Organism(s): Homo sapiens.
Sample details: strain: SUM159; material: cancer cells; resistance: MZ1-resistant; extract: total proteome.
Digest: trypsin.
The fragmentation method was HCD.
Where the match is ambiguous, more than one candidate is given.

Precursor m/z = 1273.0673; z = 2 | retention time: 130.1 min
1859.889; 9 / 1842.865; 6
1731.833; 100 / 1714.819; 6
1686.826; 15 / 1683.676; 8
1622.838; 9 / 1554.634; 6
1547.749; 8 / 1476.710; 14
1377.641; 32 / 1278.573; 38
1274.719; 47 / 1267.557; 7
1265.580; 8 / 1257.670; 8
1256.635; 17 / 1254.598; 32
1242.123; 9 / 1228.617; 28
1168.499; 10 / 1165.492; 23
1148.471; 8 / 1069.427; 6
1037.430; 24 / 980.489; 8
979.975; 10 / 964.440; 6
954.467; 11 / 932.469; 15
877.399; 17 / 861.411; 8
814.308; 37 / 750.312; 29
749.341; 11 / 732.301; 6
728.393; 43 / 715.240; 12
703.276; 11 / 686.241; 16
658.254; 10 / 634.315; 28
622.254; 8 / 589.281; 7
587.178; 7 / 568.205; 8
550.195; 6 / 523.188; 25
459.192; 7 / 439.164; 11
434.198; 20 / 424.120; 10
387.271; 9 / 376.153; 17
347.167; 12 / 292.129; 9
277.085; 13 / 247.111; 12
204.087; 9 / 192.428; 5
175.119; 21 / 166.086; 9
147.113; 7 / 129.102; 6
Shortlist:
* VM(+15.99)EM(+15.99)YQPSAVVLQC(+57.02)GADSLSGDR | 99%
Mods: oxidation on M2, oxidation on M4 and carbamidomethylation on C14
Calculated monoisotopic mass: 2544.1295 Da
Precursor mass error: -3.7 ppm
Matched intensity: 59%
Protein: Histone deacetylase 2 (HDAC2, Q92769)
Organism: Homo sapiens
Measured neutral mass: 2544.120 Da
Residues whose order the peaks leave open: V1-M2, P7-S8, G15-A16, S18-L19, G21-D22
Fragment ions:
- y17, 1731.833
- y12, 1278.573
- b6, 814.308
- y13, 1377.641
- b6-CH4SO, 750.312
- y6, 634.315
- b4, 523.188
- y10, 1037.430
- y11, 1165.492
- y1, 175.119
- y4, 434.198
- b3, 376.153
- y9, 877.399
- y14, 1476.710
- M(+15.99)E internal, 277.085
- b2, 247.111
- y3, 347.167
- y7, 749.341
- M(+15.99)YQ internal, 439.164
- b10, 1168.499
- M(+15.99)EM(+15.99) internal, 424.120
- YQ internal, 292.129
- y18, 1859.889
- y11-NH3, 1148.471
- EM(+15.99)YQ internal, 568.205
- b5-CH4SO, 622.254
- y15, 1547.749
- b4-CH4SO, 459.192
- b11, 1267.557
- y18-NH3, 1842.865
- b9, 1069.427
- y17-NH3, 1714.819